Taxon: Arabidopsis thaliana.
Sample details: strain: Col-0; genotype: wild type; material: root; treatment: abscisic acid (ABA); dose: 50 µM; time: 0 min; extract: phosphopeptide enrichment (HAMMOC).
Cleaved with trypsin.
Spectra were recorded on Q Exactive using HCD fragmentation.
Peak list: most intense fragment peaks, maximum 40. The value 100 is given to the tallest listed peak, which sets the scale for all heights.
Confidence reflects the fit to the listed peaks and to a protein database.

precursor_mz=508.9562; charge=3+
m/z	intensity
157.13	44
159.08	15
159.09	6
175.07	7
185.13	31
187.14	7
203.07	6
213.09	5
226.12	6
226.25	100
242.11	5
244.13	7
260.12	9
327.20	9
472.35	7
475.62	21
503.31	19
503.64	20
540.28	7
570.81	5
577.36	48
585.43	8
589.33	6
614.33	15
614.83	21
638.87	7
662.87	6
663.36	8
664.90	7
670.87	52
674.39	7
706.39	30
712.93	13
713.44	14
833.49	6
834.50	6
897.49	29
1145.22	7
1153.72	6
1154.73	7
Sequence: LALSDKPFLVM[+15.9949]FK (confidence 0.99)
PTMs: oxidation on M11
Calculated monoisotopic mass: 1523.8422 Da
Error: +3.0 ppm
Order not fixed by the main ion series: D5-K6, P7-L9, V10-K13
Peak annotations: 540.28 (y4); 897.49 (y7); 570.81 (y9++); 614.33 (y10++); 670.87 (y11++); 706.39 (y12++); 185.13 (b2); 833.49 (y7-CH4SO); 638.87 (y11-CH4SO++); 674.39 (y12-CH4SO++); 157.13 (a2); 614.83 (y10++ isotope); 834.50 (y7-CH4SO isotope)